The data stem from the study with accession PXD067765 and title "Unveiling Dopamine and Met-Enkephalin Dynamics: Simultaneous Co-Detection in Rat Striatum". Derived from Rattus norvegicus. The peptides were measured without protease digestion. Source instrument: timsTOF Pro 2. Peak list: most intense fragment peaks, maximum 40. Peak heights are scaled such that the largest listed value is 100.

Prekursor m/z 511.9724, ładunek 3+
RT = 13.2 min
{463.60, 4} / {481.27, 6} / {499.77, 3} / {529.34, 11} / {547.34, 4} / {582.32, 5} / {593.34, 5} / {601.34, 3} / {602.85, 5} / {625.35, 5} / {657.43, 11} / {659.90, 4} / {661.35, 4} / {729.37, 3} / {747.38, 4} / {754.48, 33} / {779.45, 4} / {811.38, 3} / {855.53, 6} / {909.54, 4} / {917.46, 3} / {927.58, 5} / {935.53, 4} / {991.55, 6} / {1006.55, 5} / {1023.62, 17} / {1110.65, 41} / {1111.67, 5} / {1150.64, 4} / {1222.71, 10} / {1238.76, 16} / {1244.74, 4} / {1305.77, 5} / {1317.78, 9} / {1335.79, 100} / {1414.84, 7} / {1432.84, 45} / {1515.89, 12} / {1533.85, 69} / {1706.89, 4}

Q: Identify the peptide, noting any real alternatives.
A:
#1 TPPKSPATPKQLRL (secure, 99%)

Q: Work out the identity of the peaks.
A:
mz,ion
481.27,int. PKSPA
529.34,y4
582.32,int. PKSPAT
657.43,y5
659.90,y12-NH3++
661.35,b7-H2O
754.48,y6
855.53,y7
909.54,y8-NH3
1023.62,y9
1110.65,y10
1111.67,y10 isotope
1238.76,y11
1317.78,y12-H2O
1335.79,y12
1414.84,y13-H2O
1432.84,y13

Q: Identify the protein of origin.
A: Microtubule-associated protein 2 (Map2, P15146), residues 1652 to 1665.